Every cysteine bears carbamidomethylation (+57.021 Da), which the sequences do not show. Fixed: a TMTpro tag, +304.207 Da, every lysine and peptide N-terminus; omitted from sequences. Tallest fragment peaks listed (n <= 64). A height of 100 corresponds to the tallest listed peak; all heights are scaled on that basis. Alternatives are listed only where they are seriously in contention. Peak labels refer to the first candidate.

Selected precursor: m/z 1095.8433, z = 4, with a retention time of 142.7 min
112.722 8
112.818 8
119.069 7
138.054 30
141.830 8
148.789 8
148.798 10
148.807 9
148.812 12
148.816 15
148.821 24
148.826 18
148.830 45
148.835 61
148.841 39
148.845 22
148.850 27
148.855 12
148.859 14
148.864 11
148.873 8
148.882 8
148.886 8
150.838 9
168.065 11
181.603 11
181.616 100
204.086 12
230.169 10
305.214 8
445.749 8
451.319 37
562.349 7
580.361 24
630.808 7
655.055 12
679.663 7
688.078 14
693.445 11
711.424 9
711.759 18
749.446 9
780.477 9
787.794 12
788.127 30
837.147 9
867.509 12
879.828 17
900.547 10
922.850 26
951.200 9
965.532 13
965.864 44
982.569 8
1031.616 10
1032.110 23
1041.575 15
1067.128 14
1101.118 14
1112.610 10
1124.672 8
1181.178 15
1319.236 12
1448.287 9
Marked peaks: 451.319 is y(1); 580.361 is y(2); 693.445 is y(3); 780.477 is y(4); 867.509 is y(5); 1041.575 is y(7); 1112.610 is y(8); 900.547 is b(7)²⁺; 655.055 is b(8)³⁺; 1031.616 is b(9)²⁺; 688.078 is b(9)³⁺; 1067.128 is b(10)²⁺; 711.759 is b(10)³⁺; 749.446 is b(11)³⁺; 1181.178 is b(12)²⁺; 787.794 is b(12)³⁺; 1319.236 is b(14)²⁺; 879.828 is b(14)³⁺; 965.532 is b(16)³⁺; 562.349 is y(2)-H2O; 305.214 is intact tag; 788.127 is b(12)³⁺ isotope; 965.864 is b(16)³⁺ isotope; 1032.110 is b(9)²⁺ isotope
Top hit: DIKEKLCYVALDFEQEMATAASSSSLEK
ID confidence: confident, 99%
Mass error: +1.2 ppm; Share of listed intensity explained: 36%; Cleavages seen: 15 of 27; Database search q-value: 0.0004; Measured neutral mass: 4379.344 Da

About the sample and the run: Organism of origin: Homo sapiens. Sample conditions: strain: RPE1; material: cells; tmt mix: wild type and Cdh1 mutant, barasertib and untreated. Proteolysis was carried out with trypsin. Note that the data were acquired on Orbitrap Eclipse with HCD fragmentation.